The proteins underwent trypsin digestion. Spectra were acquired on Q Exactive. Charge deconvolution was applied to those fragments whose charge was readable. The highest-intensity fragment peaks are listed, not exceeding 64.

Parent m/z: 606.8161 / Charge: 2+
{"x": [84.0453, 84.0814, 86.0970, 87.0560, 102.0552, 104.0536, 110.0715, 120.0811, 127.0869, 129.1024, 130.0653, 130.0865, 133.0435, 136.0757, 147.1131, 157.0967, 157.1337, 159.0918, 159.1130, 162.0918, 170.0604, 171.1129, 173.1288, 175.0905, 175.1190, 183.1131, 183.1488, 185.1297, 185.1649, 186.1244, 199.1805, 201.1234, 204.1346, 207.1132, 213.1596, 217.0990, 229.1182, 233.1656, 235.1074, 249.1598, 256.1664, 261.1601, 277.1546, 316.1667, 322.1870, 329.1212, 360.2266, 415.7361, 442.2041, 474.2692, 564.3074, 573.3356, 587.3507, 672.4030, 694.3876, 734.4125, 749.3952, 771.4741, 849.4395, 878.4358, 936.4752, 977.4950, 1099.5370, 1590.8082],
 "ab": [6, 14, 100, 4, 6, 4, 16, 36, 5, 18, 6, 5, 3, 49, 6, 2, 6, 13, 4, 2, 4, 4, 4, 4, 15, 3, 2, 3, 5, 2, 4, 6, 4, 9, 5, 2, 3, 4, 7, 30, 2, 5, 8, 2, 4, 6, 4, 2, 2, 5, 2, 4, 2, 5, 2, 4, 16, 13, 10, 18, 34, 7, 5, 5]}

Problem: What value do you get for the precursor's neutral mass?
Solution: Computed: 1211.618 Da. Method: (m/z − 1.00728) × 2.

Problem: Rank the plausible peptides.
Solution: IYSDFLGLER
P(correct): 99%

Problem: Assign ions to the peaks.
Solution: 86.10 [immonium L/I] | 136.08 [immonium Y] | 120.08 [immonium F] | 936.48 [y8] | 249.16 [a2] | 175.12 [y1] | 849.44 [y7] | 277.15 [b2] | 102.06 [immonium E] | 84.05 [immonium E-H2O] | 261.16 [int. FL] | 1099.54 [y9] | 474.27 [y4] | 734.41 [y6] | 233.17 [int. FL-CO] | 171.11 [int. LG] | 587.35 [y5]

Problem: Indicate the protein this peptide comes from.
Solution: DNA excision repair protein ERCC-6-like (NEMVEDRAFT_v1g110916, A7SAF5), residues 379 to 388.

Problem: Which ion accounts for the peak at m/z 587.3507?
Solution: m/z: 587.3507 | Ion: y5 | Description: the last 5 residues (LGLER), charge 1+

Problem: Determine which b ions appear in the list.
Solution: b2.